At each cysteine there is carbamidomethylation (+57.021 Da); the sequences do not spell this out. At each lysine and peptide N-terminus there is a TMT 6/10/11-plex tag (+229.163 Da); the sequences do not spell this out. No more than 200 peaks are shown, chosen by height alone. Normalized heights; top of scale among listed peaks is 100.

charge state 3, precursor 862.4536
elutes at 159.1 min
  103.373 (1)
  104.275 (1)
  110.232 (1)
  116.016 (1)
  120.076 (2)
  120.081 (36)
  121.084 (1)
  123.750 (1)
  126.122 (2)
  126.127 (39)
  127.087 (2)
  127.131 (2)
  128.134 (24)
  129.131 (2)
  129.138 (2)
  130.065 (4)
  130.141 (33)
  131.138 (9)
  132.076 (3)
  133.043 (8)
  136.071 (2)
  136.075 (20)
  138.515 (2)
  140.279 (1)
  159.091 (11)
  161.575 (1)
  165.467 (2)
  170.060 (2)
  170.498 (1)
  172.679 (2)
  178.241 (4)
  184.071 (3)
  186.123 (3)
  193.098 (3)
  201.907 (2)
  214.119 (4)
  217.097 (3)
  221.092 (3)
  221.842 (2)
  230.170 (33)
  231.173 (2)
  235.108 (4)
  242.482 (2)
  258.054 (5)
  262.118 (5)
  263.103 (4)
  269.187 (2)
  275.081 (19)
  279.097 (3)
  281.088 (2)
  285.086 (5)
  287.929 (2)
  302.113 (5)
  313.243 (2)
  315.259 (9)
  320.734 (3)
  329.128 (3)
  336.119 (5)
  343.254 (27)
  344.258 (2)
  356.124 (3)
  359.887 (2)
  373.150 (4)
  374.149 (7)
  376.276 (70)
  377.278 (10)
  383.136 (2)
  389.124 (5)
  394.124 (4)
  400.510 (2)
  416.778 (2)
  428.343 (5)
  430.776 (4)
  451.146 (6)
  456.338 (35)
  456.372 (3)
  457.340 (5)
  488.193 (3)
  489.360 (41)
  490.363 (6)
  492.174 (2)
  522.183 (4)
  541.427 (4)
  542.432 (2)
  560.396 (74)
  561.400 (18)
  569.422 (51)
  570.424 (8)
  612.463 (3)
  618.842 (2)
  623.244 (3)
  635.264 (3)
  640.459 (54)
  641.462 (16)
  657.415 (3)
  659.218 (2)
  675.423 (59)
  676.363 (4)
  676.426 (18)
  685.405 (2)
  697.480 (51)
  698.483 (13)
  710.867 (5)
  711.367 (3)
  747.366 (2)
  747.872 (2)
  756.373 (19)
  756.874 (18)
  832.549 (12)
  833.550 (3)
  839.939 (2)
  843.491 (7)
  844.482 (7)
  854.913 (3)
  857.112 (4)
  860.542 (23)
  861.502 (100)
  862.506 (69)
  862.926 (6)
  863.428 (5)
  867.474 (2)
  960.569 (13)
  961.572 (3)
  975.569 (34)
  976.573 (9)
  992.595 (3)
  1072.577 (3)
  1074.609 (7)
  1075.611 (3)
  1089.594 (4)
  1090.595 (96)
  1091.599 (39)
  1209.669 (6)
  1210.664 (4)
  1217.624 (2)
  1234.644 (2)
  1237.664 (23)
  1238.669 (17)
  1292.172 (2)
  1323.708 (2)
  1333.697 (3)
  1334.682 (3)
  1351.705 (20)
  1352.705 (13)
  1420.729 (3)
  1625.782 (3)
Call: LLLAGYDDFNCNVWDALK
Match confidence: 99%
Modifications: only the fixed ones
Chemical formula: C113[13C]8H183N25[15N]2O33S
Theoretical neutral mass: 2584.3401 Da
Error: -0.5 ppm
Cleavages seen: 16 of 17
Measured neutral mass: 2584.339 Da
Marked peaks: [(1090.595, "b8"), (560.396, "y3"), (376.276, "y1"), (675.423, "y4"), (640.459, "b4"), (569.422, "b3"), (697.480, "b5"), (489.360, "y2"), (126.127, "reporter"), (1091.599, "b8 13C"), (120.081, "imm. F"), (456.338, "b2"), (975.569, "b7"), (130.141, "reporter"), (230.170, "intact tag"), (343.254, "b1"), (128.134, "reporter"), (1237.664, "b9"), (860.542, "b6"), (1351.705, "b10"), (136.075, "imm. Y"), (275.081, "internal NC"), (561.400, "y3 13C"), (676.426, "y4 13C"), (1238.669, "b9 13C"), (641.462, "b4 13C"), (1352.705, "b10 13C"), (698.483, "b5 13C"), (960.569, "y6"), (832.549, "a6"), (159.091, "imm. W"), (377.278, "y1 13C"), (131.138, "reporter"), (976.573, "b7 13C"), (315.259, "a1"), (570.424, "b3 13C"), (133.043, "imm. C(cam)"), (1074.609, "y7"), (844.482, "y5-17"), (374.149, "internal CNV"), (843.491, "y5-18"), (490.363, "y2 13C"), (451.146, "internal GYDD"), (1209.669, "a9"), (302.113, "internal WD"), (428.343, "a2"), (262.118, "internal FN"), (389.124, "internal NCN"), (457.340, "b2 13C"), (336.119, "internal GYD"), (373.150, "internal WDA"), (235.108, "internal DF-28"), (214.119, "internal NV"), (394.124, "internal YDD"), (263.103, "internal DF"), (1210.664, "a9 13C"), (541.427, "a3"), (1334.682, "b10-17"), (833.550, "a6 13C"), (1075.611, "y7 13C"), (657.415, "y4-18"), (193.098, "internal GY-28"), (279.097, "internal YD"), (1333.697, "b10-18"), (488.193, "internal NCNV"), (186.123, "internal NV-28"), (1072.577, "b8-18"), (612.463, "a4"), (221.092, "internal GY"), (1625.782, "b12"), (961.572, "y6 13C"), (127.131, "reporter"), (1234.644, "y8"), (1323.708, "a10"), (1217.624, "y8-17"), (492.174, "internal DDFN"), (231.173, "intact tag 13C"), (129.138, "reporter"), (344.258, "b1 13C"), (126.122, "reporter"), (542.432, "a3 13C"), (129.131, "reporter"), (121.084, "imm. F 13C")]

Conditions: In terms of species, the sample is from Felis catus. enzyme=trypsin. The peptides were measured on Orbitrap Fusion Lumos.